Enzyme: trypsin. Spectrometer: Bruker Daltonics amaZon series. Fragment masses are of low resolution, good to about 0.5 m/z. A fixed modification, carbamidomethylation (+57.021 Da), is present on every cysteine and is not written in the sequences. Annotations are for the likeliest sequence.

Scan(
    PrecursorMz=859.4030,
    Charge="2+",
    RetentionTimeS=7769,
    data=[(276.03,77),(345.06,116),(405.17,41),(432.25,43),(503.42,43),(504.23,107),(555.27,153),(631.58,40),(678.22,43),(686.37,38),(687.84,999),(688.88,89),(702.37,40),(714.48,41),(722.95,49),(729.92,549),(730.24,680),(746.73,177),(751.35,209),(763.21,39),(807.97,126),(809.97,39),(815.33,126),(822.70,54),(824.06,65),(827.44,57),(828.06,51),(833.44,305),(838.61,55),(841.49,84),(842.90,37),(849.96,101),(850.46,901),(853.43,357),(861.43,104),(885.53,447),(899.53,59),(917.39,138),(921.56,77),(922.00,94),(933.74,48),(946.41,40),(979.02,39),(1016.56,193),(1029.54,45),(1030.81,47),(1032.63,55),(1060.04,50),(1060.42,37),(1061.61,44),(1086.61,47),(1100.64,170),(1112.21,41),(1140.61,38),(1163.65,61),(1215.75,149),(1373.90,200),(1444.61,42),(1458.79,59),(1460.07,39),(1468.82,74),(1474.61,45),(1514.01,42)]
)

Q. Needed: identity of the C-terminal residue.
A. Arginine, R.

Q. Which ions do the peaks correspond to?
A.
432.25 → y4
503.42 → y5 +A
885.53 → y9
1016.56 → y10 +M
1163.65 → y11 +M[Oxidation]
1373.90 → y13 +PI
687.84 → y13^2
722.95 → y14^2 +A
751.35 → y15^2 +G
345.06 → b4
555.27 → b6 +PI
702.37 → b7 +M[Oxidation]
833.44 → b8 +M
1029.54 → b10 +PV
1086.61 → b11 +G
1215.75 → b12 +E
815.33 → b8-H2O
1468.82 → b15-H2O
1458.79 → a15
850.46 → precursor-H2O^2

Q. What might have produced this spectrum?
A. {"DTGAPIM[Oxidation]MPVGEASLGR": 0.85, "DTGAPIMM[Oxidation]PVGEASLGR": 0.10}
The doubt is over which residue is modified.

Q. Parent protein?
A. ATP synthase subunit beta (atpD, A0A5K7ZZH6, Desulfosarcina ovata), residues 78 to 94.

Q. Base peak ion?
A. What appears at m/z 687.84 is y13^2, namely the last 13 residues (PIMMPVGEASLGR), charge 2+.

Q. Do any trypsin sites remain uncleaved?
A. No, none.